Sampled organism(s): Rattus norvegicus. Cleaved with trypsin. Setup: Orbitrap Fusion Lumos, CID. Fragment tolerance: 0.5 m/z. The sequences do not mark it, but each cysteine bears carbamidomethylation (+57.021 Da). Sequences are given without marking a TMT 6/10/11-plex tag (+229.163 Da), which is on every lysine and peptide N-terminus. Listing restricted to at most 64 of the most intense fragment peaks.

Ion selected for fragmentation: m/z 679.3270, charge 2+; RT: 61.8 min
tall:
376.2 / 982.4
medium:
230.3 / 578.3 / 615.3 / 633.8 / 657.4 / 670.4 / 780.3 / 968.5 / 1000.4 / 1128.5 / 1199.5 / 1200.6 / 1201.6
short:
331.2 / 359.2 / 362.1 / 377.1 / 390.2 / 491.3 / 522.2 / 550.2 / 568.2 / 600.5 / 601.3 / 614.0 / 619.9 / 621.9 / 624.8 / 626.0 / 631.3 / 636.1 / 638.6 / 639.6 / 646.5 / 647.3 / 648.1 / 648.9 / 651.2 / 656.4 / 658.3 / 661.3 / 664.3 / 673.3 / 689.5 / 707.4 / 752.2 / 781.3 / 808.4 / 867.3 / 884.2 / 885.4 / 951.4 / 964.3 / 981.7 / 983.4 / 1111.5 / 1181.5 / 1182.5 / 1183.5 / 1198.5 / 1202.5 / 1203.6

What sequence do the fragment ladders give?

The 2+ precursor ion, m/z 679.3270, has neutral mass 1356.639 Da.

y series read C-terminus first; origin at water plus a proton (19.018):
y1 376.2: +357.2 = K(+229.16)
y2 491.3: +115.1 = D
y3 578.3: +87.0 = S
y4 707.4: +129.1 = E
y5 808.4: +101.0 = T
y6 968.5: +160.1 = C(+57.02)
Last y -> MH+ (whole peptide): 389.1 = C(+57.02) with the terminal +229.16

b ladder, starting at 1.007 for a proton, read from the N-terminus:
b1 390.2: +389.2 = C(+57.02) with the terminal +229.16
b2 550.2: +160.0 = C(+57.02)
b3 651.2: +101.0 = T
b4 780.3: +129.1 = E
b5 867.3: +87.0 = S
b6 982.4: +115.1 = D
Difference between MH+ less water and the last b ion: 357.2 = K(+229.16)

Matched peptide: CCTESDK. Calculated mass: 1356.642 Da.

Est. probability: 0.99
Labelled peaks:
mz,ion
362.1,a1
376.2,y1
377.1,y1 isotope
390.2,b1
491.3,y2
522.2,a2
550.2,b2
578.3,y3
651.2,b3
670.4,p-H2O++
689.5,y4-H2O
707.4,y4
780.3,b4
781.3,b4 isotope
808.4,y5
867.3,b5
951.4,y6-NH3
968.5,y6
982.4,b6
983.4,b6 isotope